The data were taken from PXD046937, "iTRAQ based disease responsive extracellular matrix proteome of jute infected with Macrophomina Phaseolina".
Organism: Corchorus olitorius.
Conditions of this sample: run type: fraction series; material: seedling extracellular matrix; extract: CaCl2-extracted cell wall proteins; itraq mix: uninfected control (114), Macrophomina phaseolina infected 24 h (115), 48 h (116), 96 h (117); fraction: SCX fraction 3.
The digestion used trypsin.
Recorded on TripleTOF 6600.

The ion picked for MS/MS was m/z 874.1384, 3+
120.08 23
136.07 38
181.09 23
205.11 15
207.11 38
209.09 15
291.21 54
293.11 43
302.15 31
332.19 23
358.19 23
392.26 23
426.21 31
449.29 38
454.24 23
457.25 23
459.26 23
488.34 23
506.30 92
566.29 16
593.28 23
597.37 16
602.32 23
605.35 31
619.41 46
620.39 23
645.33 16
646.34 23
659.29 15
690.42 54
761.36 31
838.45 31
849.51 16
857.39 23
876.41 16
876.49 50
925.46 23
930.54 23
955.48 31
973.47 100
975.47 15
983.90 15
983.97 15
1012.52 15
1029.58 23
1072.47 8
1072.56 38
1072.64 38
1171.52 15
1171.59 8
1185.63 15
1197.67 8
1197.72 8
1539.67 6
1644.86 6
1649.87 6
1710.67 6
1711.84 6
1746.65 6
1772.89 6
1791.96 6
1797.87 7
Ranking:
* [+144.1021]-VTNWDNVVLAYEPVWAIGTGK[+144.1021] (90%)
Molecular formula: C117[13C]6H186N28[15N]2O33; Precursor mass error: -0.3 ppm; Share of listed intensity explained: 42%; Cleavages seen: 11 of 20; Source protein: Triosephosphate isomerase (COLO4_18514, A0A1R3J8Y9); Residues: 155-175; Species: Corchorus olitorius; Measured neutral mass: 2619.393 Da; Order not shown by the fragments: V1-N3, D5-V7, A10-E12, P13-V14, A16-I17, T19-G20
Fragment assignments:
120.08 23 (unassigned)
136.07 38 (imm(Y))
181.09 23 (unassigned)
205.11 15 (unassigned)
207.11 38 (unassigned)
209.09 15 (unassigned)
291.21 54 (y1)
293.11 43 (unassigned)
302.15 31 (unassigned)
332.19 23 (unassigned)
358.19 23 (unassigned)
392.26 23 (unassigned)
426.21 31 (unassigned)
449.29 38 (y3)
454.24 23 (internal PVWA)
457.25 23 (unassigned)
459.26 23 (b3)
488.34 23 (unassigned)
506.30 92 (y4)
566.29 16 (unassigned)
593.28 23 (unassigned)
597.37 16 (unassigned)
602.32 23 (unassigned)
605.35 31 (unassigned)
619.41 46 (unassigned)
620.39 23 (unassigned)
645.33 16 (b4)
646.34 23 (unassigned)
659.29 15 (unassigned)
690.42 54 (y6)
761.36 31 (unassigned)
838.45 31 (unassigned)
849.51 16 (unassigned)
857.39 23 (b6-NH3)
876.41 16 (unassigned)
876.49 50 (y7)
925.46 23 (unassigned)
930.54 23 (unassigned)
955.48 31 (b7-H2O)
973.47 100 (b7)
975.47 15 (unassigned)
983.90 15 (unassigned)
983.97 15 (unassigned)
1012.52 15 (unassigned)
1029.58 23 (unassigned)
1072.47 8 (unassigned)
1072.56 38 (b8)
1072.64 38 (y9)
1171.52 15 (unassigned)
1171.59 8 (unassigned)
1185.63 15 (b9)
1197.67 8 (unassigned)
1197.72 8 (unassigned)
1539.67 6 (unassigned)
1644.86 6 (unassigned)
1649.87 6 (unassigned)
1710.67 6 (unassigned)
1711.84 6 (unassigned)
1746.65 6 (unassigned)
1772.89 6 (unassigned)
1791.96 6 (unassigned)
1797.87 7 (unassigned)